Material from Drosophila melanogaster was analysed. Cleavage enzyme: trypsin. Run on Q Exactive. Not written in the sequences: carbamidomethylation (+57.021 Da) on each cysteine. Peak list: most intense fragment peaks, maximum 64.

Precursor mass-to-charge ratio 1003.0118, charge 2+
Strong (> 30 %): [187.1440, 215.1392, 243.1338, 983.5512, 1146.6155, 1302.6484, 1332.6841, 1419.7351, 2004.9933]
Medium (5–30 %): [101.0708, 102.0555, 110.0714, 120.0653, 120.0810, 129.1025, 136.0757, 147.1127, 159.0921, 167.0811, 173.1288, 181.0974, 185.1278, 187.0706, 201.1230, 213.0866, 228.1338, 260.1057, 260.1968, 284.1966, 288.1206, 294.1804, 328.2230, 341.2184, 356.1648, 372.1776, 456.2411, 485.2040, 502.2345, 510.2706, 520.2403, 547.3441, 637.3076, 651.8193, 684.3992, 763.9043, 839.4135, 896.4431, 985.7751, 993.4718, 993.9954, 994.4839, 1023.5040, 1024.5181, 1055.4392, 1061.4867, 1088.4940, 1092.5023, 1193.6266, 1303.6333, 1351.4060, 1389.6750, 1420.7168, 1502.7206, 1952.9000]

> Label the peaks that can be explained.
147.1127 y1 +K, 260.1968 y2 +L, 547.3441 y5 +SSL, 684.3992 y6 +H, 983.5512 y9 +GEI, 1146.6155 y10 +Y, 1332.6841 y11 +W, 1419.7351 y12 +S, 839.4135 y14^2+ +EE, 215.1392 b2 +TL, 328.2230 b3 +L, 129.1025 y1-18, 1061.4867 b9-18, 187.1440 a2, 173.1288 internal SL-28, 187.0706 internal GE, 201.1230 internal SL, 243.1338 internal LE, 372.1776 internal LEE, 102.0555 imm(E), 110.0714 imm(H), 136.0757 imm(Y), 159.0921 imm(W)

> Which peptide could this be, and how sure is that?
TLLEESWYGEIHSSLLK
Match confidence: 0.90

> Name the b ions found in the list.
b2 and b3.

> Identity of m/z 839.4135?
Ion: y14^2+. m/z: 839.4135. Corresponds to the last 14 residues (EESWYGEIHSSLLK), charge 2+.

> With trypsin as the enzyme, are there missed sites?
None present.

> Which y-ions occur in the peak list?
y1, y2, y5, y6, y9, y10, y11, y12 and y14.